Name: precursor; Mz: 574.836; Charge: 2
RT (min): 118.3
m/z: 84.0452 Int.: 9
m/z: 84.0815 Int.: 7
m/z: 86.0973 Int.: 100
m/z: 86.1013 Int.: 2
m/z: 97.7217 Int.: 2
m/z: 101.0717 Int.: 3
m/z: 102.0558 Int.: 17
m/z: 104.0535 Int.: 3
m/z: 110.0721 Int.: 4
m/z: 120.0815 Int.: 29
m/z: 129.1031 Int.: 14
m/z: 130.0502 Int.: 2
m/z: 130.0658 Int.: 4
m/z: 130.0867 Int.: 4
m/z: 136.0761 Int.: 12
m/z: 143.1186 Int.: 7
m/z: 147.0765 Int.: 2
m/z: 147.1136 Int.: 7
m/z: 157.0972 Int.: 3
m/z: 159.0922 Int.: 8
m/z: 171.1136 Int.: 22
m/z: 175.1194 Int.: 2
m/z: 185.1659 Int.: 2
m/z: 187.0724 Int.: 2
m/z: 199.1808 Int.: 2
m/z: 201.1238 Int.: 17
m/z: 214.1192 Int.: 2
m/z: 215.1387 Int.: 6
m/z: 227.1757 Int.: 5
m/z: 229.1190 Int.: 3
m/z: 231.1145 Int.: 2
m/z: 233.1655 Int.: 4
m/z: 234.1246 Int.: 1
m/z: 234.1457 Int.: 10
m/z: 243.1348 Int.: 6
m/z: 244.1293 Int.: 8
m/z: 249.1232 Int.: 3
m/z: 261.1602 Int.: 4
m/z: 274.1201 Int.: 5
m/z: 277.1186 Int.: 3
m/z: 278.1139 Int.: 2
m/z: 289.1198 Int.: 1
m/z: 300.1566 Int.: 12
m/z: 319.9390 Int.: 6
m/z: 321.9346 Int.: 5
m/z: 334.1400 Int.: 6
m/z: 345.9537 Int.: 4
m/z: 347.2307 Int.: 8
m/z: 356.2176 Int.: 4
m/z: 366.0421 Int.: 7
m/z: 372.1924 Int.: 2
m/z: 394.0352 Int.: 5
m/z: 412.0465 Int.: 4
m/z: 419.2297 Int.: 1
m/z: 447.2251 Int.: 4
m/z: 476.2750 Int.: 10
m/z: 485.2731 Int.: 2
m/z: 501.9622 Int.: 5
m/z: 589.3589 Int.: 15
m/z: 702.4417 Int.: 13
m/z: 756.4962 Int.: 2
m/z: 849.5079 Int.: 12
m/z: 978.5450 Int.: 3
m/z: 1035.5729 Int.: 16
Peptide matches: {"LGEFLLELSK": "confident"}
Mods: none; Chemical formula: C54H89N11O16; Monoisotopic mass: 1147.6489 Da; Explained intensity: 76%; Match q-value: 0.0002; Source protein: Vacuolar protein sorting-associated protein 16 homolog (NEMVEDRAFT_v1g228040, A7RHU4); Measured neutral mass: 1147.657 Da; Residues the ladder does not order: none
Peak identities: 84.0452: E-H2O immonium; 84.0815: K-NH3 immonium; 86.0973: L/I immonium; 102.0558: E immonium; 120.0815: F immonium; 129.1031: y(1)-H2O; 130.0867: y(1)-NH3; 143.1186: a(2); 147.1136: y(1); 171.1136: b(2); 187.0724: internal-GE; 199.1808: internal-LL-CO; 201.1238: internal-LS; 215.1387: internal-LE-CO; 227.1757: internal-LL; 233.1655: internal-FL-CO; 234.1457: y(2); 243.1348: internal-LE; 249.1232: internal-EF-CO; 261.1602: internal-FL; 277.1186: internal-EF; 300.1566: b(3); 334.1400: internal-GEF; 347.2307: y(3); 356.2176: internal-LLE; 419.2297: a(4); 447.2251: b(4); 476.2750: y(4); 589.3589: y(5); 702.4417: y(6); 849.5079: y(7); 1035.5729: y(9)

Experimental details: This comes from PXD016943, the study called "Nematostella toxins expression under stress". Source organism: Nematostella vectensis. Three female polyps per tube frozen in liquid nitrogen, lysed in 8 M urea/400 mM ammonium bicarbonate, centrifuged, BCA assay; 10 µg protein analysed by LC-MS/MS on Q Exactive Plus, label-free quantification, technical triplicates. Sample details: material: whole polyps (3 females pooled); strain: North Carolina population; treatment: control (20 °C, normal conditions). The protease here was trypsin. The experiment used HCD for fragmentation.